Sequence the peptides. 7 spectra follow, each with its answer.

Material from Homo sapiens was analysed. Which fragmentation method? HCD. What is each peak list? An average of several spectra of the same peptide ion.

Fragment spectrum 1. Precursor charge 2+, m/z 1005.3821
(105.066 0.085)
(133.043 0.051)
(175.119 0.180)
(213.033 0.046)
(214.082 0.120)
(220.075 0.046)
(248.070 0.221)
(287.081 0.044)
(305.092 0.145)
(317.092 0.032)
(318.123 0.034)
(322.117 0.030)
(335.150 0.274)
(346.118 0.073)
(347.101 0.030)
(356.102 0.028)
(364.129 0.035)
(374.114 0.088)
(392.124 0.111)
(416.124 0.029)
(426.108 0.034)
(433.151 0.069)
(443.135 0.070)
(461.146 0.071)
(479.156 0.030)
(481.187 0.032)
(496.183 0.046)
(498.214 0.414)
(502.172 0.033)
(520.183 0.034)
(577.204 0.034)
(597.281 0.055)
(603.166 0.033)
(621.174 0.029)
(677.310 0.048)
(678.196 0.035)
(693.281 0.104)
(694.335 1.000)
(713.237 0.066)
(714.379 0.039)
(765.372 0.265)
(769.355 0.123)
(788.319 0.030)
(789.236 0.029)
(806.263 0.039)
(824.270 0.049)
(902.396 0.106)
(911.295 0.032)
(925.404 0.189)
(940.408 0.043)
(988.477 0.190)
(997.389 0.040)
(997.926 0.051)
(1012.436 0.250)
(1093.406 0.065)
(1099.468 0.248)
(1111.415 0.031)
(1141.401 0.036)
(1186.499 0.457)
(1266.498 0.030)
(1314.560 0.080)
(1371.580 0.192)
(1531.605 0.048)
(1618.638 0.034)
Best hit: SC(cam)GSSC(cam)GQSSSC(cam)APVYC(cam)R
Probability: 99%
Molecular formula: C75H120N26O31S4; Theoretical neutral mass: 2008.7496 Da
What each peak is:
| m/z | ion |
|---|---|
| 133.043 | immonium C(cam) |
| 175.119 | y1 |
| 220.075 | a2 |
| 248.070 | b2 |
| 287.081 | b3-H2O |
| 305.092 | b3 |
| 318.123 | y2-NH3 |
| 335.150 | y2 |
| 346.118 | int(C(cam)GQ) |
| 364.129 | a4 |
| 374.114 | b4-H2O |
| 392.124 | b4 |
| 433.151 | int(SC(cam)GQ) |
| 461.146 | b5-H2O |
| 479.156 | b5 |
| 481.187 | y3-NH3 |
| 498.214 | y3 |
| 597.281 | y4 |
| 621.174 | b6-H2O |
| 677.310 | y5-NH3 |
| 678.196 | b7-H2O |
| 694.335 | y5 |
| 765.372 | y6 |
| 806.263 | b8-H2O |
| 824.270 | b8 |
| 911.295 | b9 |
| 925.404 | y7 |
| 1012.436 | y8 |
| 1099.468 | y9 |
| 1186.499 | y10 |
| 1314.560 | y11 |
| 1371.580 | y12 |
| 1531.605 | y13 |
| 1618.638 | y14 |

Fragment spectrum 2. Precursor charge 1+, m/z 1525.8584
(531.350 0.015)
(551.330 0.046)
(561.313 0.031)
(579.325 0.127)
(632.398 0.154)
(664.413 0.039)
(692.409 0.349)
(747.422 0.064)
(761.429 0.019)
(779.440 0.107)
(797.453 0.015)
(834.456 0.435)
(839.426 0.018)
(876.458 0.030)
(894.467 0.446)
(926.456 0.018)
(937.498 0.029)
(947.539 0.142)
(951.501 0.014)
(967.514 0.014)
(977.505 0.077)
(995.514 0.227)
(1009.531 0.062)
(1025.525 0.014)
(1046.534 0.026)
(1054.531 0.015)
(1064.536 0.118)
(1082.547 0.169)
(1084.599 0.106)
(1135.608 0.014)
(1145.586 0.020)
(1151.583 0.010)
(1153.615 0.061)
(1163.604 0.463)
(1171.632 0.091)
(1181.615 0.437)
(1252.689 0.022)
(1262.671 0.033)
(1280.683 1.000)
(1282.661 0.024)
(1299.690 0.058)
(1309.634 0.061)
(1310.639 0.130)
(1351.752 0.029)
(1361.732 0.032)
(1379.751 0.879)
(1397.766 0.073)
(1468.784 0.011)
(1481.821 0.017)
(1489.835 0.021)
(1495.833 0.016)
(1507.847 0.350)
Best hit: ILQSHISDTSVVVK
Probability: 99%
Molecular formula: C67H116N18O22; Theoretical neutral mass: 1524.8512 Da
What each peak is:
| m/z | ion |
|---|---|
| 531.350 | y5 |
| 551.330 | a5 |
| 579.325 | b5 |
| 632.398 | y6 |
| 664.413 | a6 |
| 692.409 | b6 |
| 747.422 | y7 |
| 761.429 | b7-H2O |
| 779.440 | b7 |
| 834.456 | y8 |
| 876.458 | b8-H2O |
| 894.467 | b8 |
| 947.539 | y9 |
| 967.514 | a9 |
| 977.505 | b9-H2O |
| 995.514 | b9 |
| 1064.536 | b10-H2O |
| 1082.547 | b10 |
| 1084.599 | y10 |
| 1153.615 | y11-H2O |
| 1163.604 | b11-H2O |
| 1171.632 | y11 |
| 1181.615 | b11 |
| 1252.689 | a12 |
| 1262.671 | b12-H2O |
| 1280.683 | b12 |
| 1282.661 | y12-NH3 |
| 1299.690 | y12 |
| 1351.752 | a13 |
| 1361.732 | b13-H2O |
| 1379.751 | b13 |
| 1507.847 | prec-H2O |

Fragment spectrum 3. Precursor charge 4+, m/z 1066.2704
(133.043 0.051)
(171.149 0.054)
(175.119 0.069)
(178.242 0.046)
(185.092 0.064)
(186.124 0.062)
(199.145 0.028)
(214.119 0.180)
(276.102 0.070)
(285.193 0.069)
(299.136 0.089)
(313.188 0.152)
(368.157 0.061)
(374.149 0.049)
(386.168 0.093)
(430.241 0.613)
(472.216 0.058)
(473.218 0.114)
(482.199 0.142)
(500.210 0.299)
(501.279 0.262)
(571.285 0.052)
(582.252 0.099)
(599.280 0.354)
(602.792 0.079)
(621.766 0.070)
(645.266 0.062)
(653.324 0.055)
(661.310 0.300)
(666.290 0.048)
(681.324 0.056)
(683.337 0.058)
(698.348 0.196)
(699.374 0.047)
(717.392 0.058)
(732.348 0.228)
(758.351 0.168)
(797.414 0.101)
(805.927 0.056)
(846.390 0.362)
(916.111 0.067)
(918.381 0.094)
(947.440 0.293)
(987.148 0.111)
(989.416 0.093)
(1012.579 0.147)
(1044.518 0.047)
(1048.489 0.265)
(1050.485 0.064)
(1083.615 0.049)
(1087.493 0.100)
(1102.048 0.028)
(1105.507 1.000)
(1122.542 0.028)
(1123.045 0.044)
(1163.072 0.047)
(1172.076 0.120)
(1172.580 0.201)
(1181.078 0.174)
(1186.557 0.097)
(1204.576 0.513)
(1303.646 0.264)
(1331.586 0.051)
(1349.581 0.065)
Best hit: GGVVC(cam)GDLC(cam)ASTTAPVVSTRVSSVPSNSNVVVGTTNAC(cam)APSAR
Probability: 99%
Molecular formula: C173H293N55O64S3; Theoretical neutral mass: 4261.0526 Da
What each peak is:
| m/z | ion |
|---|---|
| 133.043 | immonium C(cam) |
| 171.149 | int(VV-CO) |
| 175.119 | y1 |
| 185.092 | int(PS) |
| 186.124 | a3 |
| 199.145 | int(VV) |
| 214.119 | b3 |
| 285.193 | a4 |
| 299.136 | int(PSN) |
| 313.188 | b4 |
| 386.168 | int(PSNS) |
| 430.241 | y4 |
| 473.218 | b5 |
| 500.210 | int(PSNSN) |
| 501.279 | y5 |
| 599.280 | int(PSNSNV) |
| 602.792 | y12++ |
| 645.266 | b7 |
| 661.310 | y6 |
| 732.348 | y7 |
| 758.351 | b8 |
| 846.390 | y8 |
| 918.381 | b9 |
| 947.440 | y9 |
| 989.416 | b10 |
| 1044.518 | b21++ |
| 1048.489 | y10 |
| 1087.493 | y11-H2O |
| 1105.507 | y11 |
| 1122.542 | b23-H2O++ |
| 1123.045 | b23-NH3++ |
| 1172.076 | b24-H2O++ |
| 1172.580 | b24-NH3++ |
| 1181.078 | b24++ |
| 1186.557 | y12-H2O |
| 1204.576 | y12 |
| 1303.646 | y13 |
| 1331.586 | b14-H2O |
| 1349.581 | b14 |

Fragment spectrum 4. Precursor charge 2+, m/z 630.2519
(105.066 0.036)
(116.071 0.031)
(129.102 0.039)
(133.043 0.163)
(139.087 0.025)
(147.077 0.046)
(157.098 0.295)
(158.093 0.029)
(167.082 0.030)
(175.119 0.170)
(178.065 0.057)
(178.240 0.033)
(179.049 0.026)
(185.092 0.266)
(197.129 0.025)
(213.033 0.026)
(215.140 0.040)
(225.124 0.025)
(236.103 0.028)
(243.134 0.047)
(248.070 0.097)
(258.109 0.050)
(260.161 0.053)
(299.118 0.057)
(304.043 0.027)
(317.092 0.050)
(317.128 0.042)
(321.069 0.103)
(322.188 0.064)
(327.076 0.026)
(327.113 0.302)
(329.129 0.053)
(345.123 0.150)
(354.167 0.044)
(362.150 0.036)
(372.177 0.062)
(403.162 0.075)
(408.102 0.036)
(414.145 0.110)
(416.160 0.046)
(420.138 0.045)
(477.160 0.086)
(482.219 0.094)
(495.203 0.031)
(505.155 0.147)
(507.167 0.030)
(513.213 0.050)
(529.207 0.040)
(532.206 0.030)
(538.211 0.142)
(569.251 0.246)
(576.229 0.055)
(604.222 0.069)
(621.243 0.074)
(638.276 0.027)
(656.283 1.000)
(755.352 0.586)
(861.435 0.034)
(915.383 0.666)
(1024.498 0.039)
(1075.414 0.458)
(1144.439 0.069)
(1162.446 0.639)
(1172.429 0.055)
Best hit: PSC(cam)C(cam)VSSC(cam)FR
Probability: 99%
Molecular formula: C49H78N16O17S3; Theoretical neutral mass: 1258.4893 Da
What each peak is:
| m/z | ion |
|---|---|
| 133.043 | immonium C(cam) |
| 157.098 | a2 |
| 158.093 | y1-NH3 |
| 167.082 | b2-H2O |
| 175.119 | y1 |
| 185.092 | b2 |
| 248.070 | int(SC(cam)) |
| 317.128 | a3 |
| 321.069 | int(C(cam)C(cam)) |
| 322.188 | y2 |
| 327.113 | b3-H2O |
| 345.123 | b3 |
| 408.102 | int(SC(cam)C(cam)) |
| 420.138 | int(C(cam)C(cam)V) |
| 477.160 | a4 |
| 482.219 | y3 |
| 505.155 | b4 |
| 507.167 | int(SC(cam)C(cam)V) |
| 529.207 | y8-H2O++ |
| 538.211 | y8++ |
| 569.251 | y4 |
| 576.229 | a5 |
| 604.222 | b5 |
| 621.243 | prec-H2O++ |
| 638.276 | y5-H2O |
| 656.283 | y5 |
| 755.352 | y6 |
| 915.383 | y7 |
| 1075.414 | y8 |
| 1144.439 | y9-H2O |
| 1162.446 | y9 |

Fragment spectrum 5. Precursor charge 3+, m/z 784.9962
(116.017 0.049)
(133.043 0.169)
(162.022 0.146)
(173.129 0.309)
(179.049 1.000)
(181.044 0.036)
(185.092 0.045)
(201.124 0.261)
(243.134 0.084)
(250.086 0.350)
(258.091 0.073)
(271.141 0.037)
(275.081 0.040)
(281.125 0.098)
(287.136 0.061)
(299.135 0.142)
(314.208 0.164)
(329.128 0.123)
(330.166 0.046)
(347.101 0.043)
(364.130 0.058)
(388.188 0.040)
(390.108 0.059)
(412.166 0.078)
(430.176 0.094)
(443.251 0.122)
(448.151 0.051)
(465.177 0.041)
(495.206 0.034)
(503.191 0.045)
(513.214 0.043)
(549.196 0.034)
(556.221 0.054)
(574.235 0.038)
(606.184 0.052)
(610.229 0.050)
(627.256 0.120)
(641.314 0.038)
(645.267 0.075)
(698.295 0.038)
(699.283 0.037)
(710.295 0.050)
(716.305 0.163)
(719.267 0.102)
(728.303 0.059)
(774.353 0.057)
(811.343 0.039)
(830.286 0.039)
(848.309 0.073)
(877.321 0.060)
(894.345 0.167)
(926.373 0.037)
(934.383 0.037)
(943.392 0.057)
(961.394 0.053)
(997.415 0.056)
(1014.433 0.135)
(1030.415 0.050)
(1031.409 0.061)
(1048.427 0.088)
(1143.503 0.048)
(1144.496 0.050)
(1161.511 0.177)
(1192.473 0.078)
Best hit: SLLESEDC(cam)NLPSNPC(cam)ATTNAC(cam)
Probability: 99%
Molecular formula: C92H149N27O39S3; Theoretical neutral mass: 2351.9668 Da
What each peak is:
| m/z | ion |
|---|---|
| 133.043 | immonium C(cam) |
| 173.129 | a2 |
| 179.049 | y1 |
| 185.092 | int(PS) |
| 201.124 | b2 |
| 243.134 | int(LE) |
| 250.086 | y2 |
| 258.091 | int(PC(cam)) |
| 275.081 | int(C(cam)N) |
| 281.125 | int(PSN-H2O) |
| 287.136 | int(TNA) |
| 299.135 | int(PSN) |
| 314.208 | b3 |
| 329.128 | int(PC(cam)A) |
| 330.166 | int(LES) |
| 347.101 | y3-NH3 |
| 364.130 | y3 |
| 388.188 | int(ATTN) |
| 390.108 | int(DC(cam)N) |
| 430.176 | int(PC(cam)AT) |
| 443.251 | b4 |
| 448.151 | y4-NH3 |
| 465.177 | y4 |
| 503.191 | int(DC(cam)NL) |
| 549.196 | y5-NH3 |
| 556.221 | int(PSNPC(cam)) |
| 627.256 | int(PSNPC(cam)A) |
| 641.314 | b6-H2O |
| 645.267 | int(PC(cam)ATTN) |
| 774.353 | b7 |
| 877.321 | y8-NH3 |
| 894.345 | y8 |
| 934.383 | b8 |
| 1030.415 | b9-H2O |
| 1031.409 | b9-NH3 |
| 1048.427 | b9 |
| 1143.503 | b10-H2O |
| 1144.496 | b10-H2O isotope |
| 1161.511 | b10 |
| 1192.473 | y11 |

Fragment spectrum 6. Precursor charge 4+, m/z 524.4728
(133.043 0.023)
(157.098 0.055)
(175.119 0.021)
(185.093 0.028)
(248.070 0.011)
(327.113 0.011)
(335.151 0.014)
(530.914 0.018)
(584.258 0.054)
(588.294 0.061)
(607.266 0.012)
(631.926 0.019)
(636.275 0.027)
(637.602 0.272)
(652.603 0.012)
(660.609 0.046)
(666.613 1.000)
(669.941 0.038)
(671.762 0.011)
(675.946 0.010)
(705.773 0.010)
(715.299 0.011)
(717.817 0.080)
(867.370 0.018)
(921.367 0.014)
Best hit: PSC(cam)C(cam)RPC(cam)C(cam)C(cam)LRPVC(cam)GR
Probability: 90%
Molecular formula: C79H135N31O24S6; Theoretical neutral mass: 2093.8621 Da
What each peak is:
| m/z | ion |
|---|---|
| 133.043 | immonium C(cam) |
| 157.098 | a2 |
| 175.119 | y1 |
| 185.093 | b2 |
| 248.070 | int(SC(cam)) |
| 327.113 | b3-H2O |
| 530.914 | y12+++ |
| 584.258 | y13+++ |
| 588.294 | y5 |
| 637.602 | y14+++ |
| 666.613 | y15+++ |
| 717.817 | y11++ |
| 867.370 | y13-NH3++ |

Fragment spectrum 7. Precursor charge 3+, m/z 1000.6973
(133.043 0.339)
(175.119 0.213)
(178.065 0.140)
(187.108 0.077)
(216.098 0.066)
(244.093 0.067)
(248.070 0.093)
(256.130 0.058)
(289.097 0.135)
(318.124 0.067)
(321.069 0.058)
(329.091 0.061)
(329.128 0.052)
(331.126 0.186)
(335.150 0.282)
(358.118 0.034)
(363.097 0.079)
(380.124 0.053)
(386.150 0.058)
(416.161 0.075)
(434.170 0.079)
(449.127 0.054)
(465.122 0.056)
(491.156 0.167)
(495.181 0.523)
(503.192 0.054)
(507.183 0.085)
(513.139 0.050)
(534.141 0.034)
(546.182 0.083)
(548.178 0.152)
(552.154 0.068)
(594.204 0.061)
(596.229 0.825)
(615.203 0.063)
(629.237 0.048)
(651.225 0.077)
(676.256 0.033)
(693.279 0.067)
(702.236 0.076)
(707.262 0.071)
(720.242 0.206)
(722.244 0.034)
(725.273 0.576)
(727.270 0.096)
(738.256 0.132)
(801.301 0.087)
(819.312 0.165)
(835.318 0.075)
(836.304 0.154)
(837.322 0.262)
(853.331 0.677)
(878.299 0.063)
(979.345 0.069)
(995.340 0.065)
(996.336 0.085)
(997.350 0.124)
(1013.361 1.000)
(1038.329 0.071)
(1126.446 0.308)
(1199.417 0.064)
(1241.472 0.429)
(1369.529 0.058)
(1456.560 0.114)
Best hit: VSSC(cam)C(cam)GSVC(cam)SDQGC(cam)SQDLC(cam)QETC(cam)C(cam)R
Probability: 99%
Molecular formula: C108H178N38O48S7; Theoretical neutral mass: 2999.0701 Da
What each peak is:
| m/z | ion |
|---|---|
| 133.043 | immonium C(cam) |
| 175.119 | y1 |
| 187.108 | b2 |
| 216.098 | int(SQ) |
| 244.093 | int(DQ) |
| 248.070 | int(SC(cam)) |
| 256.130 | b3-H2O |
| 289.097 | int(C(cam)Q) |
| 318.124 | y2-NH3 |
| 321.069 | int(C(cam)C(cam)) |
| 331.126 | int(SDQ) |
| 335.150 | y2 |
| 363.097 | int(C(cam)SD) |
| 416.161 | b4-H2O |
| 434.170 | b4 |
| 465.122 | int(SC(cam)C(cam)G) |
| 491.156 | int(C(cam)SDQ) |
| 495.181 | y3 |
| 507.183 | y7++ |
| 594.204 | b5 |
| 596.229 | y4 |
| 651.225 | b6 |
| 707.262 | y5-H2O |
| 720.242 | b7-H2O |
| 725.273 | y5 |
| 738.256 | b7 |
| 819.312 | b8-H2O |
| 835.318 | y6-H2O |
| 836.304 | y6-NH3 |
| 837.322 | b8 |
| 853.331 | y6 |
| 979.345 | b9-H2O |
| 996.336 | y7-NH3 |
| 997.350 | b9 |
| 1013.361 | y7 |
| 1126.446 | y8 |
| 1199.417 | b11 |
| 1241.472 | y9 |
| 1369.529 | y10 |
| 1456.560 | y11 |